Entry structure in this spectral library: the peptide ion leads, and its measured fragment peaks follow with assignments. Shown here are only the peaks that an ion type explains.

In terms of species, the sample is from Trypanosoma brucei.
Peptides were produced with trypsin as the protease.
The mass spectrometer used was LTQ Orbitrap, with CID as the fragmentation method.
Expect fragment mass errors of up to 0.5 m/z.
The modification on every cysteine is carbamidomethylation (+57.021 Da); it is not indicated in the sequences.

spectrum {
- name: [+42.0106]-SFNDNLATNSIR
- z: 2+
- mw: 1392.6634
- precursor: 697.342
ProductMz  int  assignment
288.2  20  y2
375.4  25  y3
489.3  59  y4
506.4  13  b4
559.3  11  y10++
573.4  14  y5-NH3
590.3  84  y5
624.0  12  y11-H2O++
632.8  28  y11++
643.5  8  y6-H2O
661.4  100  y6
662.4  8  y6 13C
716.4  12  b6-NH3
733.4  97  b6
756.5  8  y7-H2O
774.3  16  y7
787.3  22  b7-NH3
804.3  61  b7
871.5  7  y8-NH3
887.4  9  b8-H2O
888.5  25  y8
889.5  6  y8 13C
905.4  41  b8
985.5  8  y9-H2O
986.6  11  y9-NH3
1003.4  12  y9
1106.3  25  b10
}
Certainty: high, 99%

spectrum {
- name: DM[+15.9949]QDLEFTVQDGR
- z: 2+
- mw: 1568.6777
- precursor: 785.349
ProductMz  int  assignment
347.3  17  y3
475.3  57  y4
506.2  11  b4
574.3  39  y5
601.2  8  b5-H2O
619.2  31  b5
675.3  71  y6
730.2  10  b6-H2O
748.4  55  b6
749.5  17  b6 13C
822.5  100  y7
877.3  12  b7-H2O
895.3  35  b7
933.4  17  y8-H2O
934.4  10  y8-H2O 13C
951.5  83  y8
978.3  11  b8-H2O
996.3  19  b8
1064.4  25  y9
1077.4  38  b9-H2O
1095.4  29  b9
1179.5  25  y10
1223.5  10  b10
1307.6  17  y11
}
Certainty: high, 99%

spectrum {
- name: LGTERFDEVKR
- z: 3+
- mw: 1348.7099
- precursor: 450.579
ProductMz  int  assignment
175.2  6  y1
303.3  4  y2
388.1  36  y9-H2O+++ or y6-H2O++
402.4  9  y3
475.5  12  y7++
539.9  7  y8++
590.6  54  y9++
619.1  100  y10++
948.6  5  b8
}
Certainty: high, 99%